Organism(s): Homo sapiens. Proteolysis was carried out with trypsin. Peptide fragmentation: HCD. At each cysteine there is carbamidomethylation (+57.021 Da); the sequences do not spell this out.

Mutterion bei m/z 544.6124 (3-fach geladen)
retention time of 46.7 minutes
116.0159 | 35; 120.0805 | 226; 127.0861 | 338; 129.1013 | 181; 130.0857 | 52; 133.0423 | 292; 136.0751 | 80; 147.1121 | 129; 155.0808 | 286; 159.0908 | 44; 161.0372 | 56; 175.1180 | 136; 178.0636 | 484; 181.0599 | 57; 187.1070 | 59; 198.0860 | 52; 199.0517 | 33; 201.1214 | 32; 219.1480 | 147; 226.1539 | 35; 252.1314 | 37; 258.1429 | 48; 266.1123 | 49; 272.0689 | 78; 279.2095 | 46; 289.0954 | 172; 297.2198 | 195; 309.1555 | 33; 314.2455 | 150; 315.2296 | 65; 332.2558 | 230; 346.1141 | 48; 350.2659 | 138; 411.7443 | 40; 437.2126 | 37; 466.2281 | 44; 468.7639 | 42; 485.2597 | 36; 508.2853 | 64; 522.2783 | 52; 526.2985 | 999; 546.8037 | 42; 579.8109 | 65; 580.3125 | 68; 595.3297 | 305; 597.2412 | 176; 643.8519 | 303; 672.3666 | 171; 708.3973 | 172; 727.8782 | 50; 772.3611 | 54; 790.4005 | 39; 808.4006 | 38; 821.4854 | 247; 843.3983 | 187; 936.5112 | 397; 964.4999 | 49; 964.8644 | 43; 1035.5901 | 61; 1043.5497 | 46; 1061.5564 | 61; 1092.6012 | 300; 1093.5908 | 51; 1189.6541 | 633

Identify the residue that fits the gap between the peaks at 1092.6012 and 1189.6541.
Taking the difference yields 97.0529, in agreement with proline (P), residue mass 97.0528.

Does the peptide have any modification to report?
No, none to report.

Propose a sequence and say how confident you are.
CQGPPGVDLYRLEK (99%)

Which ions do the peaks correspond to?
- 127.0861: GP-CO internal
- 129.1013: y1-H2O
- 130.0857: y1-NH3
- 133.0423: a1
- 136.0751: Imm-Y
- 147.1121: y1
- 155.0808: GP internal
- 252.1314: GPP internal
- 258.1429: y2-H2O
- 272.0689: b2-NH3
- 289.0954: b2
- 309.1555: GPPG internal
- 346.1141: b3
- 466.2281: PPGVD internal
- 468.7639: y7 2+
- 546.8037: y9 2+
- 595.3297: y10 2+
- 597.2412: b6
- 643.8519: y11 2+
- 672.3666: y12 2+
- 708.3973: y5
- 727.8782: y13-NH3 2+
- 821.4854: y6
- 936.5112: y7
- 1092.6012: y9
- 1189.6541: y10

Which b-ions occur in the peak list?
b2, b3 and b6.

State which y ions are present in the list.
y1, y5, y6, y7, y9, y10, y11 and y12.

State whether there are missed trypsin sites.
The peptide has 1, after R11.